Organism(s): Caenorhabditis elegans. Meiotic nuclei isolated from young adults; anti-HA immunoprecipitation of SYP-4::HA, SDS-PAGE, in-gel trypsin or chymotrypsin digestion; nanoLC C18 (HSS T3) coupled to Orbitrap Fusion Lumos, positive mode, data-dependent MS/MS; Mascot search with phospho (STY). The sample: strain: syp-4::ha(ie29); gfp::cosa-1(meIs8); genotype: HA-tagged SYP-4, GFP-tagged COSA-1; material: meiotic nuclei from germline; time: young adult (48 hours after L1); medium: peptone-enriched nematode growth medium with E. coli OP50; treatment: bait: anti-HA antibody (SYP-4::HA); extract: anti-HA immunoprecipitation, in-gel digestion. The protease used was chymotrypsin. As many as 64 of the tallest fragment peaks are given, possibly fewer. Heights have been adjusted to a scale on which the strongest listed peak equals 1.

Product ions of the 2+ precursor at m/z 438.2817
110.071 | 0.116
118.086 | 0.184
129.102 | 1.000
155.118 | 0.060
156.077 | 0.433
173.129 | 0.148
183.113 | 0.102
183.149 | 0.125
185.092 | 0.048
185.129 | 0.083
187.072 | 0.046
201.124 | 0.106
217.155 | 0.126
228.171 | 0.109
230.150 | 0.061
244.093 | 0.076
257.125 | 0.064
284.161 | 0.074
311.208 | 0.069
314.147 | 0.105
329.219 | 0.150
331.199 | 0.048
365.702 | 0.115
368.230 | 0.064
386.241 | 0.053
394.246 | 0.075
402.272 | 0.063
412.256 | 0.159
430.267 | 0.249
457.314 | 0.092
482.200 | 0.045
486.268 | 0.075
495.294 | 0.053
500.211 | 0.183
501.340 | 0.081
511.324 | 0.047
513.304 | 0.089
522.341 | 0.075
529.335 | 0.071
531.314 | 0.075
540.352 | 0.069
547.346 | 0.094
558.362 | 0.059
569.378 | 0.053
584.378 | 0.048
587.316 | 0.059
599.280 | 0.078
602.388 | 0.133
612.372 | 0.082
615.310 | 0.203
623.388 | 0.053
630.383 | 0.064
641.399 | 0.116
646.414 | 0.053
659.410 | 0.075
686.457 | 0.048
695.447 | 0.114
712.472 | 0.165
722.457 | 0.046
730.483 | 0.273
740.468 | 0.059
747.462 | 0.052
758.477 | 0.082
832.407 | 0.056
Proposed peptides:
#1 KTVKTTVV [0.99]
Mods: none; Formula: C39H74N10O12; Theoretical neutral mass: 874.5488 Da; Backbone bonds with an ion: 7 of 7; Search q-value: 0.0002; Organism: Caenorhabditis elegans; Neutral mass: 874.549 Da
Marked peaks:
110.071 | 0.116 [?]
118.086 | 0.184 [y1]
129.102 | 1.000 [?]
155.118 | 0.060 [?]
156.077 | 0.433 [?]
173.129 | 0.148 [?]
183.113 | 0.102 [?]
183.149 | 0.125 [?]
185.092 | 0.048 [?]
185.129 | 0.083 [?]
187.072 | 0.046 [?]
201.124 | 0.106 [?]
217.155 | 0.126 [y2]
228.171 | 0.109 [?]
230.150 | 0.061 [b2]
244.093 | 0.076 [?]
257.125 | 0.064 [?]
284.161 | 0.074 [?]
311.208 | 0.069 [b3-18]
314.147 | 0.105 [?]
329.219 | 0.150 [b3]
331.199 | 0.048 [?]
365.702 | 0.115 [?]
368.230 | 0.064 [?]
386.241 | 0.053 [?]
394.246 | 0.075 [?]
402.272 | 0.063 [?]
412.256 | 0.159 [?]
430.267 | 0.249 [?]
457.314 | 0.092 [b4]
482.200 | 0.045 [?]
486.268 | 0.075 [?]
495.294 | 0.053 [?]
500.211 | 0.183 [?]
501.340 | 0.081 [?]
511.324 | 0.047 [?]
513.304 | 0.089 [?]
522.341 | 0.075 [?]
529.335 | 0.071 [y5-18]
531.314 | 0.075 [?]
540.352 | 0.069 [b5-18]
547.346 | 0.094 [y5]
558.362 | 0.059 [b5]
569.378 | 0.053 [?]
584.378 | 0.048 [?]
587.316 | 0.059 [?]
599.280 | 0.078 [?]
602.388 | 0.133 [?]
612.372 | 0.082 [?]
615.310 | 0.203 [?]
623.388 | 0.053 [?]
630.383 | 0.064 [?]
641.399 | 0.116 [b6-18]
646.414 | 0.053 [y6]
659.410 | 0.075 [b6]
686.457 | 0.048 [?]
695.447 | 0.114 [?]
712.472 | 0.165 [?]
722.457 | 0.046 [?]
730.483 | 0.273 [a7]
740.468 | 0.059 [b7-18]
747.462 | 0.052 [y7]
758.477 | 0.082 [b7]
832.407 | 0.056 [?]